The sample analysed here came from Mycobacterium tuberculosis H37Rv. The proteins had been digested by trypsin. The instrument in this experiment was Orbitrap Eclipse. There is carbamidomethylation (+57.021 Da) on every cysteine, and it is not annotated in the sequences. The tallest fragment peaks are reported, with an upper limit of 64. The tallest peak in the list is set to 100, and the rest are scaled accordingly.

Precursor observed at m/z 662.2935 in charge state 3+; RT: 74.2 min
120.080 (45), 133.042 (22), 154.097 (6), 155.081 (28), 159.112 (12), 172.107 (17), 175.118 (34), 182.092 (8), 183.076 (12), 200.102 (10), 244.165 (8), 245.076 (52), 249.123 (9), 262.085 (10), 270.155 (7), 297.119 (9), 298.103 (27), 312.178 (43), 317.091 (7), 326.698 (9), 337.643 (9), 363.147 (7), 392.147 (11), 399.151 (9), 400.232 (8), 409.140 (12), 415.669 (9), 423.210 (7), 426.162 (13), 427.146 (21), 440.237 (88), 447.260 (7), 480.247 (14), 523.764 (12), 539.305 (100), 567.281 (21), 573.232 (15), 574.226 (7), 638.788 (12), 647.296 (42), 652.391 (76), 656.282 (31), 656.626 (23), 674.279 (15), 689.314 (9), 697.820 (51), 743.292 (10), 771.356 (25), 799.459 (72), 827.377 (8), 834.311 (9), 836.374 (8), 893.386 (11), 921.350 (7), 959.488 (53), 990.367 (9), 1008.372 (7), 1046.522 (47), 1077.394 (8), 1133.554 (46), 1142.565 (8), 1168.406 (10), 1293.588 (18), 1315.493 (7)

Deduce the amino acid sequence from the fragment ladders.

The precursor, m/z 662.2935 with charge state 3+, has neutral mass 1983.859 Da.

The y series is read from the C-terminus and starts from water plus a proton (19.018):
y1 175.118: +156.100 = R
y2 312.178: +137.060 = H
y3 440.237: +128.059 = Q
y4 539.305: +99.068 = V
y5 652.391: +113.086 = L/I
y6 799.459: +147.068 = F
y7 959.488: +160.029 = C(+57.02)
y8 1046.522: +87.034 = S
y9 1133.554: +87.032 = S
y10 1293.588: +160.034 = C(+57.02)
Difference between MH+ and the last y ion: 691.28 = residues left unassigned

These steps get as far as [691.28 Da]CSSCFLVQHR, leaving the gaps open. L is written for L/I.

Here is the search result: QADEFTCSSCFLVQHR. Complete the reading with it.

QADEFT accounts for the 691.28 gap (calc. 691.281).
Its calculated mass is 1983.857 Da, and the precursor gives 1983.859.

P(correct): 99%
Fragment assignments:
m/z 175.118: y(1) +R
m/z 312.178: y(2) +H
m/z 440.237: y(3) +Q
m/z 539.305: y(4) +V
m/z 270.155: y(4)++
m/z 652.391: y(5) +L
m/z 326.698: y(5)++
m/z 799.459: y(6) +F
m/z 400.232: y(6)++
m/z 959.488: y(7) +C
m/z 480.247: y(7)++
m/z 1046.522: y(8) +S
m/z 523.764: y(8)++
m/z 1133.554: y(9) +S
m/z 567.281: y(9)++
m/z 1293.588: y(10) +C
m/z 647.296: y(10)++
m/z 697.820: y(11)++ +T
m/z 771.356: y(12)++ +F
m/z 893.386: y(14)++ +DE
m/z 200.102: b(2) +QA
m/z 423.210: y(3)-NH3
m/z 638.788: y(10)-NH3++
m/z 182.092: b(2)-H2O
m/z 183.076: b(2)-NH3
m/z 297.119: b(3)-H2O
m/z 298.103: b(3)-NH3
m/z 426.162: b(4)-H2O
m/z 427.146: b(4)-NH3
m/z 573.232: b(5)-H2O
m/z 674.279: b(6)-H2O
m/z 834.311: b(7)-H2O
m/z 921.350: b(8)-H2O
m/z 1008.372: b(9)-H2O
m/z 1168.406: b(10)-H2O
m/z 172.107: a(2)
m/z 245.076: DE internal
m/z 249.123: FT internal
m/z 262.085: TC internal
m/z 392.147: DEF internal
m/z 120.080: Imm-F
m/z 133.042: Imm-C(cam)